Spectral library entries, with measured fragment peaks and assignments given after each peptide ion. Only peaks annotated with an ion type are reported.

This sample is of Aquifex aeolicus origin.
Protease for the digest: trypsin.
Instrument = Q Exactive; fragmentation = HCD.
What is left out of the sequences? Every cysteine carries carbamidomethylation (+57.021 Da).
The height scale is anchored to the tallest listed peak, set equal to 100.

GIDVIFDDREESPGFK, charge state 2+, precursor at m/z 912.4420
171.11 23 b(2)
286.14 88 b(3)
294.18 36 y(2)
357.21 27 a(4)
385.21 99 b(4)
448.25 100 y(4)
663.81 29 y(11)++
720.35 24 y(12)++
769.88 53 y(13)++
949.46 31 y(8)
1064.50 24 y(9)
1179.52 38 y(10)
1289.60 66 b(11)
1326.58 74 y(11)
1376.64 42 b(12)
1377.63 47 b(12) M+1
1439.69 38 y(12)
1530.71 38 b(14)
ID confidence: confident, 99%

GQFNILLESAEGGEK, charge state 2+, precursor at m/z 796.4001
169.06 12 b(2)-NH3
186.09 39 b(2)
215.14 7 internal LE-CO
243.13 5 internal LE
244.09 8 internal EGG
262.12 20 internal FN
333.15 6 b(3)
375.20 9 internal FNI
390.20 20 y(4)
430.17 10 b(4)-NH3
447.20 11 b(4)
519.24 15 y(5)
543.26 16 b(5)-NH3
560.28 14 b(5)
590.28 10 y(6)
656.34 9 b(6)-NH3
677.31 28 y(7)
806.36 39 y(8)
919.44 56 y(9)
1014.51 5 y(10)-H2O
1032.52 100 y(10)
1145.60 17 y(11)
1259.66 21 y(12)
1406.72 19 y(13)
ID confidence: confident, 99%

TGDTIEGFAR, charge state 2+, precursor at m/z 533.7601
159.08 25 b(2)
175.12 19 y(1)
191.12 17 internal FA-CO
215.14 16 internal TI
217.08 9 internal DT
219.11 15 internal FA
243.13 11 internal IE
274.10 38 b(3)
357.14 20 b(4)-H2O
375.15 20 b(4)
450.25 50 y(4)
579.29 100 y(5)
692.37 43 y(6)
793.42 35 y(7)
908.45 27 y(8)
965.47 20 y(9)
ID confidence: confident, 99%

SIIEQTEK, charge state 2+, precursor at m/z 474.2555
173.13 100 a(2)
201.12 19 b(2)
215.14 4 internal IE-CO
243.13 4 internal IE
258.15 3 y(2)-H2O
276.15 3 y(2)
371.19 3 internal IEQ
374.20 3 y(6)++
377.20 9 y(3)
472.24 2 internal IEQT
487.25 3 y(4)-H2O
505.26 11 y(4)
616.29 7 y(5)-H2O
634.30 26 y(5)
729.38 3 y(6)-H2O
747.39 69 y(6)
ID confidence: confident, 99%

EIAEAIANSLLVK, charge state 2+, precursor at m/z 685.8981
157.13 7 internal IA-CO
173.09 9 internal AE-CO
185.13 6 internal IA
201.09 45 internal AE
215.14 100 a(2)
225.12 11 b(2)-H2O
243.13 35 b(2)
246.18 13 y(2)
272.12 32 internal AEA
296.16 25 b(3)-H2O
314.17 17 b(3)
315.17 5 internal NSL
359.26 12 y(3)
385.21 7 internal IAEA
386.20 7 internal IANS
425.20 19 b(4)-H2O
428.25 5 internal NSLL
443.21 9 b(4)
472.35 6 y(4)
496.24 12 b(5)-H2O
514.25 11 b(5)
559.38 9 y(5)
673.42 22 y(6)
744.46 75 y(7)
857.55 47 y(8)
928.58 55 y(9)
1057.62 27 y(10)
1128.66 54 y(11)
ID confidence: confident, 99%

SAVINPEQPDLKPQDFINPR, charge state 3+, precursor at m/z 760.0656
159.08 27 b(2)
185.16 9 internal VI-CO
212.10 6 internal NP
213.16 8 internal VI
227.10 11 internal PE
228.13 8 internal IN
258.14 75 b(3)
272.17 8 y(2)
326.17 8 internal PDL
341.14 7 internal NPE
355.16 34 internal PEQ
371.23 11 b(4)
386.21 7 y(3)
454.27 11 internal PDLK
469.20 10 internal NPEQ
493.76 7 y(8)++
567.24 8 internal PEQPD
614.35 8 y(10)++
646.37 18 y(5)
680.32 6 internal PEQPDL
720.38 41 y(12)++
775.41 13 y(13)-H2O++
775.90 27 y(13)-NH3++
784.41 9 y(13)++
848.94 7 y(14)++
849.44 9 y(14)++ M+1
889.45 7 y(7)
897.46 100 y(15)++
945.97 9 y(16)-NH3++
954.48 36 y(16)++
986.50 86 y(8)
1011.02 12 y(17)++
1114.60 13 y(9)
1227.68 12 y(10)
1439.76 43 y(12)
ID confidence: confident, 99%